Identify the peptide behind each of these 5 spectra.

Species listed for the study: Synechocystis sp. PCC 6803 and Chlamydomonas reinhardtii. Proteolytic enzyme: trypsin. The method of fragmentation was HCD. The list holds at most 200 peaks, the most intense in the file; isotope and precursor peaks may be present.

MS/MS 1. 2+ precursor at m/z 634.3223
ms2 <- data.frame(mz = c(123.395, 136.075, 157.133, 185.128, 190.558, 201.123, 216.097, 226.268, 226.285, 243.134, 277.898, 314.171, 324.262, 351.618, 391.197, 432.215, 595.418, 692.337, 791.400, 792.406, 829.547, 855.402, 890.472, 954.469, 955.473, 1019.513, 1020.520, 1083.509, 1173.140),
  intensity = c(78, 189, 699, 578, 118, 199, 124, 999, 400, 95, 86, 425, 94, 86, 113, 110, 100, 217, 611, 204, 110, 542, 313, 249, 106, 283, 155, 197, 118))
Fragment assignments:
692.337 → y5
855.402 → y6
954.469 → y7
1083.509 → y8
185.128 → b2
314.171 → b3
791.400 → y6-CH4SO
890.472 → y7-CH4SO
1019.513 → y8-CH4SO
157.133 → a2
243.134 → int. LE
391.197 → int. VYQ
136.075 → Y immonium
792.406 → y6-CH4SO iso1
955.473 → y7 iso1
1020.520 → y8-CH4SO iso1
Likeliest peptide: ALEVYQEM[+15.9949]LR
ID confidence: fairly confident
Mass error: +1.8 ppm | Explained intensity: 65% | Backbone bonds with an ion: 4 of 9 | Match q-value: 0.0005 | Order taken from the database: A1-L2, Q6-R10

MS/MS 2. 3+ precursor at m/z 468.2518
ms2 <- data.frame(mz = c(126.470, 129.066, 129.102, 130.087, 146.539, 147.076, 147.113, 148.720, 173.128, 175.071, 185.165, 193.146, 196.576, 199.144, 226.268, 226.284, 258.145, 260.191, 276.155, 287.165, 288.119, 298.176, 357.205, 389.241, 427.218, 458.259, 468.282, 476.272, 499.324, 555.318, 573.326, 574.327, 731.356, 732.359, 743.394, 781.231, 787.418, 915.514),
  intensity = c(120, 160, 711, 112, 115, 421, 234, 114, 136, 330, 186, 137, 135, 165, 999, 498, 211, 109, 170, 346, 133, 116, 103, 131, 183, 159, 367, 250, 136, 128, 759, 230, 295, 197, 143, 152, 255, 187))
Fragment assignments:
147.113 → y1
276.155 → y2
389.241 → y3
476.272 → y4
573.326 → y5
287.165 → y5^2
787.418 → y7
915.514 → y8
458.259 → y8^2
175.071 → b2
731.356 → b7
129.102 → y1-H2O
130.087 → y1-NH3
258.145 → y2-H2O
555.318 → y5-H2O
147.076 → a2
288.119 → int. SEA
298.176 → int. PSL
427.218 → int. PSLE
574.327 → y5 iso1
732.359 → b7 iso1
Likeliest peptide: SSEALKDVPSLEK
ID confidence: confident
Mass error: -1.1 ppm | Explained intensity: 60% | Backbone bonds with an ion: 9 of 12 | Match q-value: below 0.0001 | Order taken from the database: E3-L5

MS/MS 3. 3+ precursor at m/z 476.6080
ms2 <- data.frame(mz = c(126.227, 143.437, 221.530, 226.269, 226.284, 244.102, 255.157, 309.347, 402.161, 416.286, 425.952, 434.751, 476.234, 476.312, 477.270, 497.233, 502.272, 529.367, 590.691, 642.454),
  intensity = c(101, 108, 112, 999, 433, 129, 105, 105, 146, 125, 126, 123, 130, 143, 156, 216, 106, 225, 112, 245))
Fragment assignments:
416.286 → y4
529.367 → y5
642.454 → y6
402.161 → b4
497.233 → b5-H2O
Likeliest peptide: ESANIGDVIIAVVK
ID confidence: fairly confident
Mass error: -0.7 ppm | Explained intensity: 24% | Backbone bonds with an ion: 4 of 13 | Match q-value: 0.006 | Order taken from the database: E1-N4, I5-V8, A11-K14

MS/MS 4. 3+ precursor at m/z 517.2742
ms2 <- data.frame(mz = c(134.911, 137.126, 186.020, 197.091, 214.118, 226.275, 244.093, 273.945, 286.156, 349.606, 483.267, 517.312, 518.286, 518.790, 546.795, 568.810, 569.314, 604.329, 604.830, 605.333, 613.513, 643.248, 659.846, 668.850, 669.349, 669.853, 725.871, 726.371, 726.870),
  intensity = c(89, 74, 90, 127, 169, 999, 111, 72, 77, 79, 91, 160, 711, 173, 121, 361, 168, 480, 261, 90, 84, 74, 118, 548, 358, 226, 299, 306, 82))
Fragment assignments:
483.267 → y5
568.810 → y11^2
604.329 → y12^2
668.850 → y13^2
725.871 → y14^2
214.118 → b2
659.846 → b13^2
197.091 → b2-NH3
244.093 → int. NE
569.314 → y11^2 iso1
604.830 → y12^2 iso1
605.333 → y12^2 iso2
669.349 → y13^2 iso1
669.853 → y13^2 iso2
726.371 → y14^2 iso1
726.870 → y14^2 iso2
Likeliest peptide: VNEATPLGERPPGGR
ID confidence: fairly confident
Mass error: -0.1 ppm | Explained intensity: 58% | Backbone bonds with an ion: 6 of 14 | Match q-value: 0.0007 | Order taken from the database: T5-R10, P11-G13, G14-R15

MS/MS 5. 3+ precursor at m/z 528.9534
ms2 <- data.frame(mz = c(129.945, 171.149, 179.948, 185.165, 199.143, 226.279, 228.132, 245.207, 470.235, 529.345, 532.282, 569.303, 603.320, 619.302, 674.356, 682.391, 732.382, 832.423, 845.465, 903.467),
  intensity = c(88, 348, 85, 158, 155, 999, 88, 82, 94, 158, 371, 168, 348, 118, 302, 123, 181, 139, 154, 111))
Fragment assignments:
532.282 → y5
603.320 → y6
674.356 → y7
832.423 → y9
903.467 → y10
199.143 → b2
569.303 → b8
682.391 → b9
171.149 → a2
Likeliest peptide: VVGGAGGALASAAASAQAR
ID confidence: fairly confident
Mass error: +0.3 ppm | Explained intensity: 48% | Backbone bonds with an ion: 7 of 18 | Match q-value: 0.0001 | Order taken from the database: G3-A8, S11-A12, S15-R19